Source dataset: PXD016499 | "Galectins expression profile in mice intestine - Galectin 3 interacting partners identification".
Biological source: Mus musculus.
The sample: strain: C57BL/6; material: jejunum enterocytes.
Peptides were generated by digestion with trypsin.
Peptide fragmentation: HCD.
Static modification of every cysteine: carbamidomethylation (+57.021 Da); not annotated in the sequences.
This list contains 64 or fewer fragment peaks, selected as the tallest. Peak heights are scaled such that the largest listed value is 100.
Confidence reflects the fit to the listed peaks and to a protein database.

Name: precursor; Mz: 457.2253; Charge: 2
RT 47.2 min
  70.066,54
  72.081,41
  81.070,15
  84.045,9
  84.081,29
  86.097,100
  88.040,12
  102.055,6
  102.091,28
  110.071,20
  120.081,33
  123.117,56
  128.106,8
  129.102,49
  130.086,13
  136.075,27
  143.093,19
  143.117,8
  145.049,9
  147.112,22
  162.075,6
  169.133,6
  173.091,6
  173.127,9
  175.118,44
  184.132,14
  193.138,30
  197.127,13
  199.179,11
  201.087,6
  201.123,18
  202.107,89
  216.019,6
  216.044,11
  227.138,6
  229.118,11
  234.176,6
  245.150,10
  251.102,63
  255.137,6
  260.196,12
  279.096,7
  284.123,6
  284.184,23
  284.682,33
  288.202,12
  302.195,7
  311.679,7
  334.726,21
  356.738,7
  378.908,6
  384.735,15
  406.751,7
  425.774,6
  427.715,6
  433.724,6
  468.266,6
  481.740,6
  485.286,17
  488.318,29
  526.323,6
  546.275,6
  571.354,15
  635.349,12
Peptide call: DYM[Oxidation]SIIR
Match probability: 95%
Modifications: oxidation on M3 | Error: -1.6 ppm | Cleavages seen: 4 of 6 | From protein: Bifunctional UDP-N-acetylglucosamine 2-epimerase/N-acetylmannosamine kinase (Gne, Q91WG8) | Position in protein: 196-202 | Organism: Mus musculus | Observed mass: 912.436 Da | Order not fixed by the main ion series: D1-Y2, S4-I5
Assigned peaks: 86.097 [imm L/I], 88.040 [a1], 136.075 [imm Y], 175.118 [y1], 251.102 [a2], 279.096 [b2], 288.202 [y2], 488.318 [y4], 571.354 [y5-CH4SO], 635.349 [y5]